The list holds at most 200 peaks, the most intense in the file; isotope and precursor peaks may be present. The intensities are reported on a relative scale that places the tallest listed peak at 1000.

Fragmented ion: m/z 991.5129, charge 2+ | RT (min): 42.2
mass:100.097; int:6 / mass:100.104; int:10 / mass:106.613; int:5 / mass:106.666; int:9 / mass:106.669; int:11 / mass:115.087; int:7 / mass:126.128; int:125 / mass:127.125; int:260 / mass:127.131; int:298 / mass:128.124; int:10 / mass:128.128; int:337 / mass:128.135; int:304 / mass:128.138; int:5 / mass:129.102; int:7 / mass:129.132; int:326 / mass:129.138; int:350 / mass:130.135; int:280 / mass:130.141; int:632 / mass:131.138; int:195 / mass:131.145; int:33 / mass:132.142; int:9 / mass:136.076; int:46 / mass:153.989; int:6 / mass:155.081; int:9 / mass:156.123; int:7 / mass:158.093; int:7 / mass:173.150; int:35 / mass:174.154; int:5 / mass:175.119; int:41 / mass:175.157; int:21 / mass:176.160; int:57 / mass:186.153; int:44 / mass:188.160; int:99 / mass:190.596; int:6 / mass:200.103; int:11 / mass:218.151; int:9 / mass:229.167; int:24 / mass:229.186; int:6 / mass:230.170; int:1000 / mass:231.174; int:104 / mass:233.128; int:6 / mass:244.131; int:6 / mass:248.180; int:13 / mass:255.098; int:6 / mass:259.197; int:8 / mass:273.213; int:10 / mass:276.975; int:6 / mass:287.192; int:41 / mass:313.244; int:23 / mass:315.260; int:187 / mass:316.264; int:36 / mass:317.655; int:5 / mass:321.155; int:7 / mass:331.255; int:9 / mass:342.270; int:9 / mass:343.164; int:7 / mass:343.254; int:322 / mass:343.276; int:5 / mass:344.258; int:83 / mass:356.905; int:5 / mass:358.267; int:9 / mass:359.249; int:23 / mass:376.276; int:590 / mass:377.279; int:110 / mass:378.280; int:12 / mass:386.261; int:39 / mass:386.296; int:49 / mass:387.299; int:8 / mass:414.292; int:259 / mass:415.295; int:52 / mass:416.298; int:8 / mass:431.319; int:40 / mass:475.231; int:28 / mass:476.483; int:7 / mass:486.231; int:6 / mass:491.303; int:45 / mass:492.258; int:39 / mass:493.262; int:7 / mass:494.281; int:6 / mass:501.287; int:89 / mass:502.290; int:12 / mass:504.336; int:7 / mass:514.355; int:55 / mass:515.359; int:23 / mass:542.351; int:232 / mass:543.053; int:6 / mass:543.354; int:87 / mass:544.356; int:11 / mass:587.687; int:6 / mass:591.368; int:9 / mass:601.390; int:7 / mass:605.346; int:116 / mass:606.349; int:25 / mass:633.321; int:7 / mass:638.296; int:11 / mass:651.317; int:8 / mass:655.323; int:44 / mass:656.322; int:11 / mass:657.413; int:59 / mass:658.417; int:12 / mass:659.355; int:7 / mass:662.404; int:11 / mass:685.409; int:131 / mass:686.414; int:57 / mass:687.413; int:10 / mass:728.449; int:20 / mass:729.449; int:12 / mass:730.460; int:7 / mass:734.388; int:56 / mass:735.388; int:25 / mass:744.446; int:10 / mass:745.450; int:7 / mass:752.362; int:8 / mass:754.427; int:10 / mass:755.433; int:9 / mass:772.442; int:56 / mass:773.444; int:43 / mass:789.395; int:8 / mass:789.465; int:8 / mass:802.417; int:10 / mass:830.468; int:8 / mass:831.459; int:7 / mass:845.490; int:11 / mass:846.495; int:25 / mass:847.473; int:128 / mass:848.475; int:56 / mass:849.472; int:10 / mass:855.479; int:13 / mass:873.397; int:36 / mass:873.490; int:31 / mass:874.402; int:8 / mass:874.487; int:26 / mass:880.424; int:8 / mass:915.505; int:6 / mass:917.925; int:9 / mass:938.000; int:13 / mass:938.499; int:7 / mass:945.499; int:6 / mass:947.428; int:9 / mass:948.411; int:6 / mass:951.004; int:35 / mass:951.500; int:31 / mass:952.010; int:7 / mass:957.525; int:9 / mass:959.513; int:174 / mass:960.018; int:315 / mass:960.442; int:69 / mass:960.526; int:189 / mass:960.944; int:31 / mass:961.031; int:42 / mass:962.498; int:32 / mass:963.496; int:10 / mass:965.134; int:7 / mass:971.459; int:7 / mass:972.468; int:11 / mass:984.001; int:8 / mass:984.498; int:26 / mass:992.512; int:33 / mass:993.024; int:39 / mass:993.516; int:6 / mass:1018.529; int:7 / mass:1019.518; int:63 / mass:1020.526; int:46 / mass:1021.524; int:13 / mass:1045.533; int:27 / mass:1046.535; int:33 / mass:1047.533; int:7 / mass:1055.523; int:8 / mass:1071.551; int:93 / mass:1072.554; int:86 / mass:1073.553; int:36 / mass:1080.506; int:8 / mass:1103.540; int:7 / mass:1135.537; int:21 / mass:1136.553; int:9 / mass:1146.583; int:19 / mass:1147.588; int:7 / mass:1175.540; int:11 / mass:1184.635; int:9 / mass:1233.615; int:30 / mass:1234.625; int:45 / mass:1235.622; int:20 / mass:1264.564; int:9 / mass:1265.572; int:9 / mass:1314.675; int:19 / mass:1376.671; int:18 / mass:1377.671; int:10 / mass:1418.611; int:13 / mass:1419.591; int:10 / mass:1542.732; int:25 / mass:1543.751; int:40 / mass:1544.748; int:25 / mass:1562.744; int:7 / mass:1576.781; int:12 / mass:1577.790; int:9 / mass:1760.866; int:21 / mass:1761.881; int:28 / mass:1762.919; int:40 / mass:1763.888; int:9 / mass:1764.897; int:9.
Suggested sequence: [TMT6plex]-LAQE[Methyl]STM[Oxidation]DVE[Methyl]NDK[TMT6plex]
Reliability: 0.90
Elemental formula: C77[13C]8H142N18[15N]2O31S
Explained intensity: 80%
From protein: Myosin-1 (Myh1, Q5SX40)
Protein positions: 1068-1080
Species: Mus musculus
Order taken from the database: none
Explained peaks: 126.13 -> reporter, 127.13 -> reporter, 127.13 -> reporter, 128.12 -> reporter, 128.13 -> reporter, 128.14 -> reporter, 128.14 -> reporter, 129.13 -> reporter, 129.14 -> reporter, 130.14 -> reporter, 130.14 -> reporter, 131.14 -> reporter, 131.15 -> reporter, 132.14 -> reporter isotope, 200.10 -> int(AQ), 230.17 -> whole tag, 231.17 -> whole tag isotope, 315.26 -> a1, 316.26 -> a1 isotope, 343.16 -> int(AQE[Methyl]), 343.25 -> b1, 344.26 -> b1 isotope, 358.27 -> y1-H2O, 359.25 -> y1-NH3, 376.28 -> y1, 377.28 -> y1 isotope, 378.28 -> y1 2nd isotope, 386.30 -> a2, 387.30 -> a2 isotope, 414.29 -> b2, 415.30 -> b2 isotope, 416.30 -> b2 2nd isotope, 491.30 -> y2, 514.36 -> a3, 515.36 -> a3 isotope, 542.35 -> b3, 543.35 -> b3 isotope, 544.36 -> b3 2nd isotope, 605.35 -> y3, 606.35 -> y3 isotope, 657.41 -> a4, 658.42 -> a4 isotope, 685.41 -> b4, 686.41 -> b4 isotope, 687.41 -> b4 2nd isotope, 744.45 -> a5, 745.45 -> a5 isotope, 754.43 -> b5-H2O, 755.43 -> b5-H2O isotope, 772.44 -> b5, 773.44 -> b5 isotope, 845.49 -> a6, 847.47 -> y5, 848.48 -> y5 isotope, 849.47 -> y5 2nd isotope, 855.48 -> b6-H2O, 873.49 -> b6, 874.49 -> b6 isotope, 959.51 -> p-CH4SO++, 960.02 -> p-CH4SO++ isotope, 960.53 -> p-CH4SO++ 2nd isotope, 961.03 -> p-CH4SO++ 3rd isotope, 962.50 -> y6, 963.50 -> y6 isotope, 1045.53 -> y7-CH4SO, 1046.54 -> y7-CH4SO isotope, 1047.53 -> y7-CH4SO 2nd isotope, 1071.55 -> b8-CH4SO, 1072.55 -> b8-CH4SO isotope, 1073.55 -> b8-CH4SO 2nd isotope, 1146.58 -> y8-CH4SO, 1147.59 -> y8-CH4SO isotope, 1233.62 -> y9-CH4SO, 1234.63 -> b9, 1235.62 -> b9 isotope, 1376.67 -> y10-CH4SO, 1377.67 -> y10-CH4SO isotope

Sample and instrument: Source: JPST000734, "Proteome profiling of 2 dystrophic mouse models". Organism: Mus musculus. The sample: strain: C57BL/6 background; material: tibialis anterior muscle; health: mixed: healthy and Duchenne muscular dystrophy models; time: 16 weeks of age; multiplexed genotypes: wild type, mdx, mdx52 (3 mice each); fraction: IEF fraction 25. Digestion of the proteins employed trypsin. Run on Q Exactive, fragmented with HCD.